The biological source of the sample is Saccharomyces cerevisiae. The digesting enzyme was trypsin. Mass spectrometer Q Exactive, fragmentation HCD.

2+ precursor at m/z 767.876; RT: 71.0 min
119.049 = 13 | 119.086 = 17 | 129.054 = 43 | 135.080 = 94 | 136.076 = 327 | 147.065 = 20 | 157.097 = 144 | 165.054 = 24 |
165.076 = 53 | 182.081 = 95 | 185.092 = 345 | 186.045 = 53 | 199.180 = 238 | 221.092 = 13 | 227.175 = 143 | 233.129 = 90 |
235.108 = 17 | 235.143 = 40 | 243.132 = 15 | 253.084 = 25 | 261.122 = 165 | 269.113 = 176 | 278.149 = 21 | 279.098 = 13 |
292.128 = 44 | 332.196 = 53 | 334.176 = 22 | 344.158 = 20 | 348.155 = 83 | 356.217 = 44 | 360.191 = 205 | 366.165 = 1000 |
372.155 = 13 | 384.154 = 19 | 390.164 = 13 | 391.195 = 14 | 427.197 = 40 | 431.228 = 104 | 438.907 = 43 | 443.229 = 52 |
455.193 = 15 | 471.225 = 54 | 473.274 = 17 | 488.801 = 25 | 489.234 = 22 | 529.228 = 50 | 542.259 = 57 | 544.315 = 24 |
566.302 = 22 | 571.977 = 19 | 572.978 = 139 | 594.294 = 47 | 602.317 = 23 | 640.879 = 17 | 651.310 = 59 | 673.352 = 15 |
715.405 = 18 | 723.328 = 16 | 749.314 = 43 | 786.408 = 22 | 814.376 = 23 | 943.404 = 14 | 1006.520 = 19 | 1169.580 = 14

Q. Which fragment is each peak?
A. 366.165 (y3), 185.092 (internal-PS), 136.076 (immonium Y), 199.180 (a2), 360.191 (internal-PYV), 269.113 (y2), 261.122 (internal-PY), 157.097 (internal-PS-CO), 227.175 (b2), 431.228 (internal-PYVA), 182.081 (y1), 233.129 (internal-PY-CO), 348.155 (y3-H2O), 651.310 (internal-PYVAYG), 529.228 (y4), 594.294 (internal-PYVAY), 292.128 (internal-AYG), 356.217 (b3), 749.314 (y6), 489.234 (internal-EPYV), 334.176 (internal-YVA), 1006.520 (b9), 384.154 (internal-YGY), 715.405 (b6), 235.108 (internal-AY), 243.132 (internal-IE), 455.193 (internal-AYGY), 1169.580 (b10), 391.195 (internal-VAYG), 372.155 (internal-EPY-H2O), 390.164 (internal-EPY), 221.092 (internal-YG)

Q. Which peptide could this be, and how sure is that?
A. LIEPYVAYGYPSY
How sure: confident
Next best: n/a